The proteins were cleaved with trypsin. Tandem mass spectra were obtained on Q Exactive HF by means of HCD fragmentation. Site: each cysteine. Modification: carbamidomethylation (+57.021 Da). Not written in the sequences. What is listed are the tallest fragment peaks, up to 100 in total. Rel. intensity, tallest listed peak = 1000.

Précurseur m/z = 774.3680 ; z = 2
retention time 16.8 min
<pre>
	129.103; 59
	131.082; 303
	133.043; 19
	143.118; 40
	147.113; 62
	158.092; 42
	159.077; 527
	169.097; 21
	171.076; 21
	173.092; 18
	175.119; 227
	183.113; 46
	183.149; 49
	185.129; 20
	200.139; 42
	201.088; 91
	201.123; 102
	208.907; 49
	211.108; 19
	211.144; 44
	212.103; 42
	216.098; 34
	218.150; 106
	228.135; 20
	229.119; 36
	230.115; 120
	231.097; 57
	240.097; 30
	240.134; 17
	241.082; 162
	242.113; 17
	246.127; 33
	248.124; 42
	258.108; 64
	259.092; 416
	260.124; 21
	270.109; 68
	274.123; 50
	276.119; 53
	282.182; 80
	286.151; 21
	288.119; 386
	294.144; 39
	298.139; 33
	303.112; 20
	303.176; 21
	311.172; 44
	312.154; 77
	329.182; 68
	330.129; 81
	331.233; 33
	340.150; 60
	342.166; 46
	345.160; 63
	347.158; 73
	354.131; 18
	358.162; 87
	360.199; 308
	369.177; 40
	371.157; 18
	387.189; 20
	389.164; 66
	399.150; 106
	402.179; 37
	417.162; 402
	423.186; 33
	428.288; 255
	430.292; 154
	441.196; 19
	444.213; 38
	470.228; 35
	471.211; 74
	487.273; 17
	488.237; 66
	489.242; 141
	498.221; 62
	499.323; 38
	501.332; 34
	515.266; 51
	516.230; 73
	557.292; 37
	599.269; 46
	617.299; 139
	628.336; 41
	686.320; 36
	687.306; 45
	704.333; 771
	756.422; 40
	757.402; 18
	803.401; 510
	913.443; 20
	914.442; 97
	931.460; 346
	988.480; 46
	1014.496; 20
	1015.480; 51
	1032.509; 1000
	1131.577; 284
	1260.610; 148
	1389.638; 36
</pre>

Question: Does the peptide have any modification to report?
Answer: No reportable modification.

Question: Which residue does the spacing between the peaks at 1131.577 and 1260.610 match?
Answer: The gap is 129.033, which matches glutamate (E), residue mass 129.043.

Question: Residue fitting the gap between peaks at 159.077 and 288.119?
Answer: Gap of 129.042 observed, consistent with residue mass 129.043 for glutamate (E).

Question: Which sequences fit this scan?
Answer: SAEEVTQVSQEGQR
Est. probability: 99%

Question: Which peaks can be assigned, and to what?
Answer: a2 (131.082); y1-NH3 (158.092); b2 (159.077); int. AE-CO (173.092); y1 (175.119); int. VT-H2O (183.113); int. QV-CO (200.139); int. AE (201.088); int. VT (201.123); int. EV-H2O (211.108); int. TQ-H2O (212.103); int. SQ (216.098); int. QV (228.135); int. EV (229.119); int. TQ (230.115); int. EE-CO (231.097); int. QE-H2O (240.097); int. EE-H2O (241.082); int. QE (258.108); int. EE (259.092); a3 (260.124); b3-H2O (270.109); y2-NH3 (286.151); b3 (288.119); y2 (303.176); int. VTQ-H2O (311.172); int. VTQ (329.182); int. AEE (330.129); int. EEV-H2O (340.150); int. EEV (358.162); y3 (360.199); a4 (389.164); b4-H2O (399.150); b4 (417.162); a5 (488.237); y4 (489.242); b5-H2O (498.221); b5 (516.230); y10-H2O^2+ (557.292); b6-H2O (599.269); y5 (617.299); y6-H2O (686.320); y6-NH3 (687.306); y6 (704.333); y7 (803.401); y8 (931.460); y9-H2O (1014.496); y9-NH3 (1015.480); y9 (1032.509); y10 (1131.577); y11 (1260.610)

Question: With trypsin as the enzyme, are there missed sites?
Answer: Missed cleavages: none.

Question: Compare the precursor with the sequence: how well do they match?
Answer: The calculated m/z equals 774.3684; accordingly, the error equals -0.6 ppm.

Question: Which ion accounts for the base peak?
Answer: m/z 1032.509 is assigned as y9, that is, the last 9 residues (TQVSQEGQR), charge 1+.